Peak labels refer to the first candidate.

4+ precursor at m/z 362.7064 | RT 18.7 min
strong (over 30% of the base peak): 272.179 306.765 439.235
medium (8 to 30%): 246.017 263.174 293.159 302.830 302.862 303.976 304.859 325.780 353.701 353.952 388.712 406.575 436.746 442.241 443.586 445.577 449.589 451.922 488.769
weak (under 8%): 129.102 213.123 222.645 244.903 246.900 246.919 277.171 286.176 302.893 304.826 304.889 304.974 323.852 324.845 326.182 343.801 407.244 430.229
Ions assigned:
* 388.712 = y7 2+
* 439.235 = y8 2+
* 293.159 = y8 3+
* 488.769 = y9 2+
* 326.182 = y9 3+
* 406.575 = y11 3+
* 449.589 = y12 3+
* 286.176 = b5 2+
* 430.229 = y8-H2O 2+
* 277.171 = b5-H2O 2+
Best hit: TEKLVTSKGDKEL - probable
Modifications: none
Precursor error: +2.4 ppm
Share of listed intensity explained: 31%
Backbone bonds with an ion: 5 of 12
Taxon: Homo sapiens

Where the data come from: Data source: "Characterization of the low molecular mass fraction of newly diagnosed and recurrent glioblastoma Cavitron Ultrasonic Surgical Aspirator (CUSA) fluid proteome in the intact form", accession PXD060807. Species of origin: Homo sapiens. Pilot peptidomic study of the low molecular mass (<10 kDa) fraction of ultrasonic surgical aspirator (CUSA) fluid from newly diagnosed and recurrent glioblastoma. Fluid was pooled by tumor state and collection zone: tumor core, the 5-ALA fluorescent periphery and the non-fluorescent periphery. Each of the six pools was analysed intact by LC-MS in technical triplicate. Conditions of this sample: material: CUSA fluid from 5-ALA positive periphery; clinical group: newly diagnosed glioblastoma; extract: <10 kDa filtrate, intact peptides (FASP); pooling: pooled across patients. Which protease was used? None; the peptides were measured undigested. Acquisition was done on LTQ Orbitrap Elite.